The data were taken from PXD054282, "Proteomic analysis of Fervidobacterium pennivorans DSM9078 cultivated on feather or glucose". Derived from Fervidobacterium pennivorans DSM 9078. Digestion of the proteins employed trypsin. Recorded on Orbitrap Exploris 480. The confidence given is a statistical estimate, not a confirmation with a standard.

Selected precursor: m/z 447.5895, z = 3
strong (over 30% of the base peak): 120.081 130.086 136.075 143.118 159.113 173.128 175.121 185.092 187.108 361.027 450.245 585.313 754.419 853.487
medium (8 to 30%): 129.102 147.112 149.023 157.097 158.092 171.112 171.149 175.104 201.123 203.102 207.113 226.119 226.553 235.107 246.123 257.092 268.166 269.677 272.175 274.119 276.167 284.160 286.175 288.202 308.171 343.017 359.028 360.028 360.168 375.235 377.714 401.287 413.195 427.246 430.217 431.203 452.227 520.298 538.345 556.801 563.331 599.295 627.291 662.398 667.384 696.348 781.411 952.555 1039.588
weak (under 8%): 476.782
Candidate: TTVSVVSEHILR
Reliability: 99%
Formula: C58H101N17O19 | Theoretical neutral mass: 1339.7460 Da | Bonds covered: 10 of 11 | Protein: Tyrosine--tRNA ligase (tyrS, H9UEM8) | Position in protein: 378-389 | Stretches of unproven order: none
Labelled peaks:
175.121	y1
754.419	y6
853.487	y7
185.092	b2-H2O
203.102	b2
427.246	y7^2+
538.345	y4
1039.588	y9
377.714	y6^2+
268.166	int. VSV-H2O
158.092	y1-NH3
288.202	y2
401.287	y3
952.555	y8
269.677	y4^2+
520.298	y9^2+
667.384	y5
284.160	b3-H2O
286.175	int. VSV
476.782	y8^2+